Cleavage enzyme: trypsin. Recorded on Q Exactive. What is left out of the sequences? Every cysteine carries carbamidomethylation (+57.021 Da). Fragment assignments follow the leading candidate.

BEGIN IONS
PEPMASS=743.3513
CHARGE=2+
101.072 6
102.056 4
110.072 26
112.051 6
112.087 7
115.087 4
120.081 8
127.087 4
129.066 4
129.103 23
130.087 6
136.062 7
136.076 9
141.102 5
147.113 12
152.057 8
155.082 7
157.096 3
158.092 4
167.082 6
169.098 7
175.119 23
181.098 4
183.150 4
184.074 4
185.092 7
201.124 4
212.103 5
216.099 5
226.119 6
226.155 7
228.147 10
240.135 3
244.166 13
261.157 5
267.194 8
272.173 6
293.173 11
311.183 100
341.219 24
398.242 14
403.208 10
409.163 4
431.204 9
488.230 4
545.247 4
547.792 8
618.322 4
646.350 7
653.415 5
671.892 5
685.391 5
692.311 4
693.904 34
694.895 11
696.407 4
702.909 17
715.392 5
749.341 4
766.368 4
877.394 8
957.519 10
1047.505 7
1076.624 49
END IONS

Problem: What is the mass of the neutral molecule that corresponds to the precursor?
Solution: 1484.688 Da. Working: subtract the proton mass 1.00728 from the m/z, then multiply by 2.

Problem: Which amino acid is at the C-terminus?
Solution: Lysine, written K.

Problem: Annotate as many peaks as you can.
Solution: 147.113: y1 +K | 244.166: y2 +P | 341.219: y3 +P | 398.242: y4 +G | 696.407: y7 +GQL | 957.519: y10 +GGF | 547.792: y11++ +H | 129.103: y1-H2O | 130.087: y1-NH3 | 226.155: y2-H2O | 431.204: b4-H3PO4 | 488.230: b5-H3PO4 | 545.247: b6-H3PO4 | 692.311: b7-H3PO4 | 749.341: b8-H3PO4 | 877.394: b9-H3PO4 | 1047.505: b11-H3PO4 | 101.072: Q immonium | 110.072: H immonium | 120.081: F immonium

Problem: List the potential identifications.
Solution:
#1 [Gln->pyro-Glu]-QS[Phospho]IHGGFGQLGPPK [very strong]